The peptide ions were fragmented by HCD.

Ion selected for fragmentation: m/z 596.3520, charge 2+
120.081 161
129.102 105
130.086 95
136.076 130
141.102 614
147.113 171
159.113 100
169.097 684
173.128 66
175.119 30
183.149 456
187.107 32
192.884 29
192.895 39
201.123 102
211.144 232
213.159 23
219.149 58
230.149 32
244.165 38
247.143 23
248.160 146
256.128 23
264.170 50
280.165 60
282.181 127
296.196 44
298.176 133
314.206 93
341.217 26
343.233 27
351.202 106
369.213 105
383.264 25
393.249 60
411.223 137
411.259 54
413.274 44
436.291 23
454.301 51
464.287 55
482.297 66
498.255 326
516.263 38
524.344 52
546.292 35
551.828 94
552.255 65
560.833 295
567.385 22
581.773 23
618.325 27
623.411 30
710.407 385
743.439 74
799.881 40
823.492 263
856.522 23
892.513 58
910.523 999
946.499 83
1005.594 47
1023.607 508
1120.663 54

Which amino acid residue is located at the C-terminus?
Lysine, written K.

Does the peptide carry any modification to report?
Negative.

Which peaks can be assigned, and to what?
147.113 [y1]; 248.160 [y2]; 411.223 [y3]; 498.255 [y4]; 710.407 [y6]; 823.492 [y7]; 910.523 [y8]; 1023.607 [y9]; 1120.663 [y10]; 560.833 [y10++]; 169.097 [b2]; 282.181 [b3]; 369.213 [b4]; 482.297 [b5]; 129.102 [y1-H2O]; 130.086 [y1-NH3]; 230.149 [y2-H2O]; 892.513 [y8-H2O]; 1005.594 [y9-H2O]; 551.828 [y10-H2O++]; 264.170 [b3-H2O]; 351.202 [b4-H2O]; 464.287 [b5-H2O]; 141.102 [a2]; 341.217 [a4]; 454.301 [a5]; 159.113 [int VS-CO]; 173.128 [int LS-CO]; 183.149 [int PL-CO]; 187.107 [int VS]; 201.123 [int LS]; 211.144 [int PL]; 213.159 [int LV]; 280.165 [int PLS-H2O]; 296.196 [int LSL-H2O]; 298.176 [int PLS]; 314.206 [int LSL]; 411.259 [int PLSL]; 413.274 [int SLLV]; 524.344 [int PLSLL]; 623.411 [int PLSLLV]; 136.076 [imm. Y]

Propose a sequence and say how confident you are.
APLSLLVSYTK (prob. 99%)